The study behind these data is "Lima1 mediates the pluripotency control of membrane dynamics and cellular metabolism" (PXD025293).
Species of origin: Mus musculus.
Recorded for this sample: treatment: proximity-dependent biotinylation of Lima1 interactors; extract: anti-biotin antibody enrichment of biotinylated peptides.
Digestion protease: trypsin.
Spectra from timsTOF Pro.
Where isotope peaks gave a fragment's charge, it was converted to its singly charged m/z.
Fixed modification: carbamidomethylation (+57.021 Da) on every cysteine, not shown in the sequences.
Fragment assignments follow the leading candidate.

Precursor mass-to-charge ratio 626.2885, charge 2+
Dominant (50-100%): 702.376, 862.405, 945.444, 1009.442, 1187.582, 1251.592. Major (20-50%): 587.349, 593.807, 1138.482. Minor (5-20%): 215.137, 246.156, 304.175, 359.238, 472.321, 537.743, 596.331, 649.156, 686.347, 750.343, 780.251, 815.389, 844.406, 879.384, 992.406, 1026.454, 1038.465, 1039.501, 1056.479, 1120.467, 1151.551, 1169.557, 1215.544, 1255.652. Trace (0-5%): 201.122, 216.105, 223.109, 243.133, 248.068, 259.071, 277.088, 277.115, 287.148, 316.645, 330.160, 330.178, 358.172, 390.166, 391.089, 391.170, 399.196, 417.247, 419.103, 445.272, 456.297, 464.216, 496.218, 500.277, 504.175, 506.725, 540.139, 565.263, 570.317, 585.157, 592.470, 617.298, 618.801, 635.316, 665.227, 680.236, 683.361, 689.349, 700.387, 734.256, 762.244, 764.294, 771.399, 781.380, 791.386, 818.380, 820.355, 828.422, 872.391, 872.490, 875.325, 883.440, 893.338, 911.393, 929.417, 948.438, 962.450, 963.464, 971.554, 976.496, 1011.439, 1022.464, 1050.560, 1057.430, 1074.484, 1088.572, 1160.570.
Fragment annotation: 246.156 -> y(2) +AR | 359.238 -> y(3) +L | 472.321 -> y(4) +L | 587.349 -> y(5) +D | 702.376 -> y(6) +D | 862.405 -> y(7) +C | 1009.442 -> y(8) +M[Oxidation] | 1138.482 -> y(9) +E | 243.133 -> b(2) +LE | 390.166 -> b(3) +M[Oxidation] | 665.227 -> b(5) +CD | 780.251 -> b(6) +D | 893.338 -> b(7) +L | 570.317 -> y(5)-NH3 | 945.444 -> y(8)-CH4SO | 992.406 -> y(8)-NH3 | 496.218 -> y(8)-H2O^2 | 1074.484 -> y(9)-CH4SO | 1120.467 -> y(9)-H2O | 762.244 -> b(6)-H2O | 875.325 -> b(7)-H2O | 215.137 -> a(2) | 391.089 -> int CDD | 504.175 -> int CDDL
Proposed sequence: LEM[Oxidation]CDDLLAR (confident)
Mods: oxidation on M3
Explained intensity: 49%
Backbone bonds with an ion: 8 of 9
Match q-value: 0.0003
Protein: Heat shock 70 kDa protein 4 (Hspa4, Q61316)
Taxon: Mus musculus
Measured neutral mass: 1250.562 Da
Termini: one end was not made by the enzyme
Order taken from the database: A9-R10